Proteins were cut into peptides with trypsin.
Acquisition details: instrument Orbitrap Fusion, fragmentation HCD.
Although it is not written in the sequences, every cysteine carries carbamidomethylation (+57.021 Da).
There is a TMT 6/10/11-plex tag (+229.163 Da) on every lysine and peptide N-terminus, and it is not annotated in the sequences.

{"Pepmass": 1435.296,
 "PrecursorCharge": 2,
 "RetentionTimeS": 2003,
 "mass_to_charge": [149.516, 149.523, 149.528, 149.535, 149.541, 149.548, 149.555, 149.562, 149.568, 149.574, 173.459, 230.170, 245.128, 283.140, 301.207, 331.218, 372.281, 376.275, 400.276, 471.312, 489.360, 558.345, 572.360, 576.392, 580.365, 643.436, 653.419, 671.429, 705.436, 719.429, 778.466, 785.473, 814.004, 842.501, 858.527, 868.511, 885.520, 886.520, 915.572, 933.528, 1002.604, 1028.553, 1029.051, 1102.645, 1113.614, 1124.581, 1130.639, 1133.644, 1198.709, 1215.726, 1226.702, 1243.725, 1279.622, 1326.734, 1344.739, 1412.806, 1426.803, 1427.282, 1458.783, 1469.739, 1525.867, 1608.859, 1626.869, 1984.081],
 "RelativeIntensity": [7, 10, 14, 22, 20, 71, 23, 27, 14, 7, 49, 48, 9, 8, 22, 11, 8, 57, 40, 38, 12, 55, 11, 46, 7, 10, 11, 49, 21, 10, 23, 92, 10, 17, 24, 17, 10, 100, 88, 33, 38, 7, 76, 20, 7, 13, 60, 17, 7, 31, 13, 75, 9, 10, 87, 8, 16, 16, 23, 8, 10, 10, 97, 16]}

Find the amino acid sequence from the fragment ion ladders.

Since the precursor at m/z 1435.296 has charge 2+, its neutral mass is 2868.577 Da.

y ladder as read from the C-terminus, with water plus a proton (19.018) as the base:
y1 376.275: +357.257 = K(+229.16)
y2 489.360: +113.085 = L/I
y3 576.392: +87.032 = S
y4 705.436: +129.044 = E
y6 915.572: +210.136 = a gap that may be L/I + P (this step gives no order)
y7 1002.604: +87.032 = S
y8 1133.644: +131.040 = M
y10 1344.739: +211.095 = a gap that may be N + P (this step gives no order)
y11 1458.783: +114.044 = N
y13 1626.869: +168.086 = a gap that may be A + P (this step gives no order)
y(n) 1984.081: +357.212 = a gap that this step does not resolve
Spacing between the final y ion and MH+: 885.50 = a gap that this step does not resolve

In the b series, reading runs from the N-terminus and begins at a proton (1.007):
b1 301.207: +300.200 = A with the terminal +229.16
b2 400.276: +99.069 = V
b3 471.312: +71.036 = A
b4 558.345: +87.033 = S
b5 671.429: +113.084 = L/I
b6 785.473: +114.044 = N
b7 886.520: +101.047 = T
b9 1130.639: +244.119 = a gap that may be F + P, or L/I + M (this step gives no order)
b10 1243.725: +113.086 = L/I
b(n) 1525.867: +282.142 = a gap that this step does not resolve

These singly charged ions give only part of the sequence: AVASLNT{244.119}L{168.086}N{211.095}MS{210.136}ESLK. L stands for leucine or isoleucine, which have the same mass.

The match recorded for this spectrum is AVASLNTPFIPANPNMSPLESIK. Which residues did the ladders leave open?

244.119: PF, 244.121 by calculation
168.086: PA, 168.090 by calculation
211.095: PN, 211.096 by calculation
210.136: PL, 210.137 by calculation
The peptide's calculated mass is 2868.582 Da.

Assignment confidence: 99%
Fragment assignments:
886.520: b7
1626.869: y13
785.473: b6
915.572: y6
1344.739: y10
1243.725: b10
1130.639: b9
376.275: y1
558.345: b4
671.429: b5
230.170: whole tag
576.392: y3
400.276: b2
471.312: b3
1002.604: y7
1215.726: a10
858.527: a7
1458.783: y11
301.207: b1
705.436: y4
1102.645: a9
1133.644: y8
868.511: b7-18
1984.081: y16
1226.702: b10-17
489.360: y2
653.419: b5-18
1525.867: b13
1326.734: y10-18
643.436: a5
1608.859: y13-18
245.128: PF internal
283.140: PAN internal
372.281: a2
1113.614: b9-17